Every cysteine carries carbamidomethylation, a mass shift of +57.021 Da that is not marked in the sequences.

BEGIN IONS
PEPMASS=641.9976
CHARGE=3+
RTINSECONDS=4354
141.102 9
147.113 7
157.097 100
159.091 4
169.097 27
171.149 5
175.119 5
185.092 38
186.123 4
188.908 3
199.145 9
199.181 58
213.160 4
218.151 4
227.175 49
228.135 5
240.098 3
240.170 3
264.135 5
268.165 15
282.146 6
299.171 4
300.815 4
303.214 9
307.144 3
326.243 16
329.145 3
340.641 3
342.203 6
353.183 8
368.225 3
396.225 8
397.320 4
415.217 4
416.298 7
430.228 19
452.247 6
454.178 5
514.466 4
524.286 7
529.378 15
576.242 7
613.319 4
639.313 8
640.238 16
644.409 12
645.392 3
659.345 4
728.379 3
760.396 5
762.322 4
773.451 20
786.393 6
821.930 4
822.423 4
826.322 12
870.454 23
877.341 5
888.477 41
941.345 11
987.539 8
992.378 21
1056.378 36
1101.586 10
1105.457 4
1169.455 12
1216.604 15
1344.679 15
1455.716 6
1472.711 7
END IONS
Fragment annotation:
  147.113 y1 +K
  303.214 y2 +R
  416.298 y3 +I
  529.378 y4 +L
  644.409 y5 +D
  773.451 y6 +E
  888.477 y7 +D
  987.539 y8 +V
  1101.586 y9 +N
  1216.604 y10 +D
  1344.679 y11 +Q
  1472.711 y12 +Q
  786.393 y13(2+) +V
  821.930 y14(2+) +A
  870.454 y15(2+) +P
  185.092 b2 +SP
  282.146 b3 +P
  353.183 b4 +A
  452.247 b5 +V
  1455.716 y12-NH3
  264.135 b3-H2O
  157.097 a2
  141.102 int(PA-CO)
  169.097 int(PA)
  199.181 int(LI-CO)
  227.175 int(LI)
  228.135 int(VQ)
  268.165 int(PAV)
  299.171 int(AVQ)
  329.145 int(DNV)
  342.203 int(DLI)
  396.225 int(PAVQ)
  524.286 int(PAVQQ)
  639.313 int(PAVQQD)
Best match: SPPAVQQDNVDEDLIRK (prob. 99%)
Elemental formula: C81H134N24O30
Source protein: Ubiquitin-like modifier-activating enzyme 1 (Uba1, Q5U300)
Protein positions: 369-385
Precursor neutral mass: 1922.971 Da
Order not fixed by the main ion series: S1-P2

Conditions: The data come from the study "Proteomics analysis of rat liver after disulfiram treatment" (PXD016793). The sample under study is from Rattus norvegicus. The sample: strain: Sprague-Dawley; material: liver; treatment: disulfiram; dose: 100 mg/kg body weight; medium: standard diet; time: 12 weeks. Cleaved with trypsin. Mass spectrometer: Q Exactive. Fragmentation method: HCD.